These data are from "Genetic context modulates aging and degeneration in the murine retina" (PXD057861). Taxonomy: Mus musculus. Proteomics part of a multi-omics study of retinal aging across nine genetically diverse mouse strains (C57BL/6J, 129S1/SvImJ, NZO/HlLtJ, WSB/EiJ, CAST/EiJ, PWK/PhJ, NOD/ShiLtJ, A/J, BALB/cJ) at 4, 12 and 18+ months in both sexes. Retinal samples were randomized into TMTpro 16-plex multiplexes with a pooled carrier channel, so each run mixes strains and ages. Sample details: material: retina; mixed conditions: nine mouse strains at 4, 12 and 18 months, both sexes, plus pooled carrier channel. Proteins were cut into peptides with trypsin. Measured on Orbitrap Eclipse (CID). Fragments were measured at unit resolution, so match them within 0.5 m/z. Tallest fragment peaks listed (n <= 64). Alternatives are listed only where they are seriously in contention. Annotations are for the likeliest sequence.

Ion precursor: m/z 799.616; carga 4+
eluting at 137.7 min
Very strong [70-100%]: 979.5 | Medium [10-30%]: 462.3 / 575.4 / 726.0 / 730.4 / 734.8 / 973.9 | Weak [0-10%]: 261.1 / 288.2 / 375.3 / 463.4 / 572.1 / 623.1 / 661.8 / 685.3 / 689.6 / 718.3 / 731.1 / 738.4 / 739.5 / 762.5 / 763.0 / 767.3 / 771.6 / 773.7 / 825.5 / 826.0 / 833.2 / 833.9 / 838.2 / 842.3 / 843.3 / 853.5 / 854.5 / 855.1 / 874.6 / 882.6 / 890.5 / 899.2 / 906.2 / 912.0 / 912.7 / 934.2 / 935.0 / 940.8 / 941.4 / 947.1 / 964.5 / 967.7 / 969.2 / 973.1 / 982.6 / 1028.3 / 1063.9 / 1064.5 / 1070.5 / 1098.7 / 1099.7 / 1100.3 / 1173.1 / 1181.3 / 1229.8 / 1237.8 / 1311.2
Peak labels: 261.1 [b(2)] | 375.3 [y(3)] | 462.3 [y(4)] | 463.4 [y(4) isotope] | 575.4 [y(5)] | 685.3 [b(6)] | 738.4 [y(6)] | 853.5 [y(7)] | 899.2 [b(15)++] | 964.5 [y(8)-H2O] | 979.5 [y(25)+++] | 982.6 [y(8)] | 1229.8 [b(21)++] | 1311.2 [b(22)++]
Top hit: (+42.01)-AFPVDLLDNC(+57.02)THEELENSSEDYLSSLR [almost certain, 99%]
Modified residues: acetylation on the N-terminus and carbamidomethylation on C10
Chemical formula: C136H207N35O52S
Monoisotopic mass: 3194.4350 Da
Matched intensity: 44%
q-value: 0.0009
Neutral mass: 3194.435 Da
Stretches of unproven order: A1-F2, P3-L6, L7-L15, E16-S19, S25-R27